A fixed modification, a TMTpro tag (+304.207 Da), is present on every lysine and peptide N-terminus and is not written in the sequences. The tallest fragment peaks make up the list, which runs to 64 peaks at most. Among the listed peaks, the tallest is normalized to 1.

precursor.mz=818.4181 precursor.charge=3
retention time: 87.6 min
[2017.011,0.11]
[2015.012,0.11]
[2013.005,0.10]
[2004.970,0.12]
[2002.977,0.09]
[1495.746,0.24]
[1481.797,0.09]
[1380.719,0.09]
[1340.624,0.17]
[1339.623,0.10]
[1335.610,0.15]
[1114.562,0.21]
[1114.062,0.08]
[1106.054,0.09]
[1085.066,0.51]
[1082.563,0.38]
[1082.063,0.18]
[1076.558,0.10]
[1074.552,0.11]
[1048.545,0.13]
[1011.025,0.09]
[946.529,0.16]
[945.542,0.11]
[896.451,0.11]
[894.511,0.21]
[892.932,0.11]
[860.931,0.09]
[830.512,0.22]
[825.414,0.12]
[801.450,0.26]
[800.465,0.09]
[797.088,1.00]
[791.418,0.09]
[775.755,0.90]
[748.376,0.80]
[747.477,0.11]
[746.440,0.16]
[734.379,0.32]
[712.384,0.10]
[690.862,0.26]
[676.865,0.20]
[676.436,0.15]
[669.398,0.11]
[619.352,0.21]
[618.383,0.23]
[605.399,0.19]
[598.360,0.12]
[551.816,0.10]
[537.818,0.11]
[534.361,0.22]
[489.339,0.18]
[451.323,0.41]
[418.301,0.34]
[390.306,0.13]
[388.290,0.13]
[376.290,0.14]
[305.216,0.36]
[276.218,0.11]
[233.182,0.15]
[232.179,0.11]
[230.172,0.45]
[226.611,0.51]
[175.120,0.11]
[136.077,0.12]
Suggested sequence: LAEQAERYDDM[Oxidation]AAAM[Oxidation]K
How sure: 55%
Runners-up: LAEQAERYDDMASAM[Oxidation]K [45%]
Measured neutral mass: 2452.232 Da
Interpreted peaks for the first candidate: 136.077 [imm Y]; 305.216 [whole tag]; 390.306 [a1]; 418.301 [b1]; 451.323 [y1]; 489.339 [b2]; 534.361 [y2-CH4SO]; 551.816 [b7²⁺]; 598.360 [y2]; 605.399 [y3-CH4SO]; 618.383 [b3]; 669.398 [y3]; 676.436 [y4-CH4SO]; 690.862 [b9²⁺]; 746.440 [b4]; 747.477 [y5-CH4SO]; 748.376 [b10²⁺]; 797.088 [prec-CH4SO³⁺]; 892.932 [b13²⁺]; 894.511 [y6-CH4SO]; 946.529 [b6]; 1380.719 [b9]; 1495.746 [b10]

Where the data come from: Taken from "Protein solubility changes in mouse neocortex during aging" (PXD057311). Source species: Mus musculus. Recorded for this sample: run type: fraction series; material: neocortex; fraction: basic pH fraction 64. The proteins underwent trypsin digestion. The mass spectrometer used was Orbitrap Exploris 480, with HCD as the fragmentation method.